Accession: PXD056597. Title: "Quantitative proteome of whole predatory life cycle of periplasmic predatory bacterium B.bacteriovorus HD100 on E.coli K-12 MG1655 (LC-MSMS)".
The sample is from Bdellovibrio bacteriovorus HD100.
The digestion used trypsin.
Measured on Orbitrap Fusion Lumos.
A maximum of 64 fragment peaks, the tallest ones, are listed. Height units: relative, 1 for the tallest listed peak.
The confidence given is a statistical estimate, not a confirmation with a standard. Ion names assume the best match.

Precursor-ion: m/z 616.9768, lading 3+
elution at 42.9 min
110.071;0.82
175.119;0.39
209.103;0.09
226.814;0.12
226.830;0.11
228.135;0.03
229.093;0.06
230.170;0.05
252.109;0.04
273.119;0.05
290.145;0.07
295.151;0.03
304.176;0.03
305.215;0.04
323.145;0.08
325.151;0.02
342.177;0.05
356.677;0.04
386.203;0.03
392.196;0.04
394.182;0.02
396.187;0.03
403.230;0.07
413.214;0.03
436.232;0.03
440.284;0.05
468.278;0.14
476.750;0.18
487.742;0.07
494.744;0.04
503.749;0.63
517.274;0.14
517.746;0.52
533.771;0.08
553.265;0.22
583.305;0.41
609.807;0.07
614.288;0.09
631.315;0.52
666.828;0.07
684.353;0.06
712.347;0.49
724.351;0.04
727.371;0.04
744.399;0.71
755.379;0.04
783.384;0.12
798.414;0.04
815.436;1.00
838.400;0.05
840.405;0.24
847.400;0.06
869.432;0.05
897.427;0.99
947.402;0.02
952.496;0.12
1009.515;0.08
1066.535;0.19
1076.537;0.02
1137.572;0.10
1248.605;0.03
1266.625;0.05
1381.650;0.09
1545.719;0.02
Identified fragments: 815.44 (y7), 897.43 (b6), 110.07 (immonium H), 744.40 (y6), 631.32 (y5), 517.75 (b7^2+), 712.35 (b3), 583.31 (b2), 175.12 (y1), 840.41 (b5), 553.27 (b8^2+), 1066.54 (y10), 476.75 (y8^2+), 468.28 (b1), 517.27 (y4), 783.38 (b4), 952.50 (y8), 1137.57 (y11), 209.10 (internal HA), 1381.65 (y13), 614.29 (y5-17), 323.15 (internal AGGH), 533.77 (y10^2+), 1009.52 (y9), 403.23 (y3), 290.15 (y2), 609.81 (b9^2+), 666.83 (b10^2+), 229.09 (internal NN), 684.35 (a3), 1266.63 (y12), 869.43 (a6), 440.28 (a1), 342.18 (internal INN), 273.12 (y2-17), 252.11 (internal GGH), 305.22 (whole tag), 798.41 (y7-17), 727.37 (y6-17), 413.21 (internal AINN), 436.23 (internal HAIN), 228.14 (internal IN), 1248.61 (y12-18), 386.20 (y3-17)
Sequences that fit: {"[+304.2071]-YDEAGGHAINNIDR": "confident, 99%"}
Mods: a TMTpro tag on the N-terminus; Elemental formula: C72[13C]7H122N22[15N]2O27; Calculated monoisotopic mass: 1847.9087 Da; Intensity explained: 86%; From protein: Small ribosomal subunit protein uS8 (rpsH, Q6MJ26); Residues: 63-76; Organism: Bdellovibrio bacteriovorus; Neutral mass: 1847.909 Da